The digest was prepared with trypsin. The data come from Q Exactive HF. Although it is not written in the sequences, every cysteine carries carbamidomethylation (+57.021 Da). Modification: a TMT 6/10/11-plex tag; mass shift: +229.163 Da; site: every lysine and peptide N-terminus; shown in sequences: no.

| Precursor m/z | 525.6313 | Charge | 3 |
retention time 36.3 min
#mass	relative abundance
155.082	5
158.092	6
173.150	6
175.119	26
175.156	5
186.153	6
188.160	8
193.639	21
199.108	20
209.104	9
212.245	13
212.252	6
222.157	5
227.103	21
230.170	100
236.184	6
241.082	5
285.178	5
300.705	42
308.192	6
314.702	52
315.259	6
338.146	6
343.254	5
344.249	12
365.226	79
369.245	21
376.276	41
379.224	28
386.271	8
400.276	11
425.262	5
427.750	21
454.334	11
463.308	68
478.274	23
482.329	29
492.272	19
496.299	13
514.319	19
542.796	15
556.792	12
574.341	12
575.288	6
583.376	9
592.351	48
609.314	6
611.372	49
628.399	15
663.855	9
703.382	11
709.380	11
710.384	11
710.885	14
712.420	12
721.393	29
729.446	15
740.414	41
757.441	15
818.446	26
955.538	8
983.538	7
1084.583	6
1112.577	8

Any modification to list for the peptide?
No, none.

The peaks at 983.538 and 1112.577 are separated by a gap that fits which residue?
Difference 129.039, in line with glutamate (E) (residue mass 129.043).

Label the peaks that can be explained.
ion	m/z
y(1) +K	376.276
y(2) +S	463.308
y(3) +E	592.351
y(4) +E	721.393
y(5) +P	818.446
b(1) +R	386.271
b(1)^2	193.639
b(3) +LE	628.399
b(3)^2	314.702
b(4) +E	757.441
b(4)^2	379.224
b(5)^2 +P	427.750
b(6) +E	983.538
b(6)^2	492.272
b(7) +E	1112.577
b(7)^2	556.792
y(3)-H2O	574.341
y(4)-H2O	703.382
b(2)-NH3	482.329
b(3)-NH3	611.372
b(4)-NH3	740.414
a(4)	729.446
a(6)	955.538
a(7)	1084.583
int EP-CO	199.108
int EP	227.103
tag ion	230.170

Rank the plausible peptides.
RLEEPEESK, secure

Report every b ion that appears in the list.
b1, b3, b4, b5, b6 and b7.

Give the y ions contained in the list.
y1, y2, y3, y4 and y5.

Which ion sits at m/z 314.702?
That peak, m/z 314.702, is b(3)^2: the first 3 residues (RLE), charge 2+.

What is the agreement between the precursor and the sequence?
The mass error is +0.2 ppm, as the calculated m/z is 525.6312.